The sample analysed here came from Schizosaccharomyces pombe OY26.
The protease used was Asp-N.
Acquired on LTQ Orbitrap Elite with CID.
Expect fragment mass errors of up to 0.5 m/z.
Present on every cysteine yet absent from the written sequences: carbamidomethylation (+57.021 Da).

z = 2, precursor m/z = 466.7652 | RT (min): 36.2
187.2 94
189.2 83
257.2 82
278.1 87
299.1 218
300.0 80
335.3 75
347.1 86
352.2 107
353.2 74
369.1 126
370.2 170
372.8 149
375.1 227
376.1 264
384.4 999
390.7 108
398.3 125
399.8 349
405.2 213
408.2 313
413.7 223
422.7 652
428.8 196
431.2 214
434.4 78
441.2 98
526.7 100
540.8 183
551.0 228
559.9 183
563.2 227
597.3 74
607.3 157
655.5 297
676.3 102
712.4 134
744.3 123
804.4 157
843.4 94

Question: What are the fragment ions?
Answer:
  422.7 b8²⁺
  655.5 b6
  563.2 y6
  370.2 b3
  804.4 y8
  712.4 b7
  352.2 b3-H2O
  676.3 y7
  843.4 b8
  278.1 y3
  257.2 b2

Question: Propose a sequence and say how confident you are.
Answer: KKIVGEGMA (confidence 0.99)

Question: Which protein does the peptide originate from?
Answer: GDT1-like protein C17G8.08c (SPAC17G8.08c, Q10320), residues 20 to 28.

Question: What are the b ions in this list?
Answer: b2, b3, b6, b7 and b8.